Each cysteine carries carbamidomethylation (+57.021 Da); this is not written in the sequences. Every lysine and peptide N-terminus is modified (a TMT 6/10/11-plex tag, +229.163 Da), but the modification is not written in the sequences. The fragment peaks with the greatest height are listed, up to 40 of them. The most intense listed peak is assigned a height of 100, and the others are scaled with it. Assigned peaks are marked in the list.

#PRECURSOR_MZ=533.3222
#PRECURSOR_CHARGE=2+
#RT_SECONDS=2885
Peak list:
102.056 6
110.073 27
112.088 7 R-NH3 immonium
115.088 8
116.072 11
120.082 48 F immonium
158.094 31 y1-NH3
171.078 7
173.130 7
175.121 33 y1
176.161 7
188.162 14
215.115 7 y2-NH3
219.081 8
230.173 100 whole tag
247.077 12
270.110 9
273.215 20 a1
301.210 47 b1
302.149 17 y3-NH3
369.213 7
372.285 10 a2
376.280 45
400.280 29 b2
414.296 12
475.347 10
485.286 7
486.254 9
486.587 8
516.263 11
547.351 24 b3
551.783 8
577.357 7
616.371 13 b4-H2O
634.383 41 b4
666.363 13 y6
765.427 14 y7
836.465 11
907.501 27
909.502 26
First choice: AVFSISGR, near certain, 99%
Formula: C45[13C]4H81N12[15N]O13; Calculated monoisotopic mass: 1064.6181 Da; Mass error: +11.0 ppm; Bond coverage: 5 of 7; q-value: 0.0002; Source protein: Protein-glutamine gamma-glutamyltransferase E (Tgm3, Q08189); Protein positions: 72-79

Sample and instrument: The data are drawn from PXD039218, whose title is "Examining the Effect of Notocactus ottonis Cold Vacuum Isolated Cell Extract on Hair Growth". Sample conditions: organism: Mus musculus; material: skin; treatment: vehicle (propylene glycol, ethanol, water); time: 1 week; fraction: 4. Proteins were subjected to digestion with trypsin. The mass spectrometer used was Q Exactive, with HCD as the fragmentation method.